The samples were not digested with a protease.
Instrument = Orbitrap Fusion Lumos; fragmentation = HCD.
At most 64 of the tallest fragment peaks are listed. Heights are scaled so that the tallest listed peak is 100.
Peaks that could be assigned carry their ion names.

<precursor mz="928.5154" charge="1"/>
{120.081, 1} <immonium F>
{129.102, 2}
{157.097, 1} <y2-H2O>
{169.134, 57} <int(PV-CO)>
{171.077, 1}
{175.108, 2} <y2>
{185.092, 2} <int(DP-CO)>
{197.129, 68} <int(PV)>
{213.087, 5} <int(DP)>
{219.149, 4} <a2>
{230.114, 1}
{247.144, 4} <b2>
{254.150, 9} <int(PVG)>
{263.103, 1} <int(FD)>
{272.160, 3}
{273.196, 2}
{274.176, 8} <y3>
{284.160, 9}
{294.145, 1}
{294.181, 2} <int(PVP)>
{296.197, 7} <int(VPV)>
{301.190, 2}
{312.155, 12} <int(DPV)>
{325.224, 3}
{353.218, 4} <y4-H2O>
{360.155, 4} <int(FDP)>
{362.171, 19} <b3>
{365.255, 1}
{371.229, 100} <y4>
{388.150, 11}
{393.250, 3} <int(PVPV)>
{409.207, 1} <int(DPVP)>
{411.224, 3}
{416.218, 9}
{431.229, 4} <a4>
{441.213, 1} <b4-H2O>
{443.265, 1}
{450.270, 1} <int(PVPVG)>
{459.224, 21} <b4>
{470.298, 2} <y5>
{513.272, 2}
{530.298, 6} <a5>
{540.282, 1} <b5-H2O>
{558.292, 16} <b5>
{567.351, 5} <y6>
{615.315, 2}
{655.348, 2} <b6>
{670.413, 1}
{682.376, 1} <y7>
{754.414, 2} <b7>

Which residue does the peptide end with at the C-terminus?
Valine (V).

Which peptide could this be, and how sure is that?
#1 VFDPVPVGV (prob. 99%)

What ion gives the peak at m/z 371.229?
mz=371.229; ion=y4; description=the last 4 residues (PVGV), charge 1+

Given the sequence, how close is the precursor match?
A theoretical m/z of 928.5138 puts the error at +1.7 ppm.

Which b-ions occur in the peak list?
b2, b3, b4, b5, b6 and b7.